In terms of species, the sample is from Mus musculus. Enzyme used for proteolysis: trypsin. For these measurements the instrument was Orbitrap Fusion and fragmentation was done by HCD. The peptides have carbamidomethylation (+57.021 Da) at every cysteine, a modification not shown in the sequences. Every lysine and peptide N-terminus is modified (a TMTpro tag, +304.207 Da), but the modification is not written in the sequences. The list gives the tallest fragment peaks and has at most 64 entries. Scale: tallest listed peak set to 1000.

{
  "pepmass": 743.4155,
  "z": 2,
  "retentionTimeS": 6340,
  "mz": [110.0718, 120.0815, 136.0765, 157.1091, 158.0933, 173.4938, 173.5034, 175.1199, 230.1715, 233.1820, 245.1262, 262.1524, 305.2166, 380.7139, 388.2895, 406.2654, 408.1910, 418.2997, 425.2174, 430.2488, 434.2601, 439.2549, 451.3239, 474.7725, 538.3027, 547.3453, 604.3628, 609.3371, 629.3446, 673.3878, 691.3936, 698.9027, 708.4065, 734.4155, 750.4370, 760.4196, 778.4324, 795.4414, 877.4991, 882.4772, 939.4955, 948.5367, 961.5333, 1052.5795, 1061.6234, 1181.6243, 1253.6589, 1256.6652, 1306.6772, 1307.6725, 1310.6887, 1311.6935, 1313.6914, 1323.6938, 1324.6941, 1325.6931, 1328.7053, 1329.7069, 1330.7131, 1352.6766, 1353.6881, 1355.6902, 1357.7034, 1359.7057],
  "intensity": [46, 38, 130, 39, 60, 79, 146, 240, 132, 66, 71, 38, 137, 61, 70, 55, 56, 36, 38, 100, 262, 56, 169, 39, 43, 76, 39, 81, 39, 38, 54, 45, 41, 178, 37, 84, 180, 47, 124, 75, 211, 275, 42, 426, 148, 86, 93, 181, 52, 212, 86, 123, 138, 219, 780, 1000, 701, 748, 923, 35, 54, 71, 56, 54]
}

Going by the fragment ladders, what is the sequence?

The neutral mass of the precursor (m/z 743.4155, 2+) is 1484.816 Da.

y series, read from the C-terminus, starting from water plus a proton (19.018):
y1 175.1199: +156.1021 = R
y2 262.1524: +87.0325 = S
y3 425.2174: +163.0650 = Y
y4 538.3027: +113.0853 = L/I
y5 609.3371: +71.0344 = A
y6 708.4065: +99.0694 = V
y7 795.4414: +87.0349 = S
y8 882.4772: +87.0358 = S
y9 939.4955: +57.0183 = G
y10 1052.5795: +113.0840 = L/I
End of the y ladder to MH+: 433.24 = E with the terminal +304.21

The b series is read from the N-terminus and starts from a proton (1.007):
b1 434.2601: +433.2528 = E with the terminal +304.21
b2 547.3453: +113.0852 = L/I
b3 604.3628: +57.0175 = G
b4 691.3936: +87.0308 = S
b5 778.4324: +87.0388 = S
b6 877.4991: +99.0667 = V
b7 948.5367: +71.0376 = A
b8 1061.6234: +113.0867 = L/I
The gap from the last b ion to the whole peptide (MH+, less water) is 406.19, which corresponds to an unassigned stretch

With a calculated mass of 1484.816 Da, ELGSSVALYSR is the matched peptide. These steps cannot tell L from I.

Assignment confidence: confident, 99%
Peak labels:
| m/z | ion |
|---|---|
| 136.08 | imm. Y |
| 157.11 | y1-H2O |
| 158.09 | y1-NH3 |
| 175.12 | y1 |
| 245.13 | y2-NH3 |
| 262.15 | y2 |
| 305.22 | whole tag |
| 406.27 | a1 |
| 408.19 | y3-NH3 |
| 425.22 | y3 |
| 434.26 | b1 |
| 538.30 | y4 |
| 547.35 | b2 |
| 604.36 | b3 |
| 609.34 | y5 |
| 673.39 | b4-H2O |
| 691.39 | b4 |
| 708.41 | y6 |
| 734.42 | prec-H2O^2 |
| 750.44 | a5 |
| 760.42 | b5-H2O |
| 778.43 | b5 |
| 795.44 | y7 |
| 877.50 | b6 |
| 882.48 | y8 |
| 939.50 | y9 |
| 948.54 | b7 |
| 1052.58 | y10 |
| 1061.62 | b8 |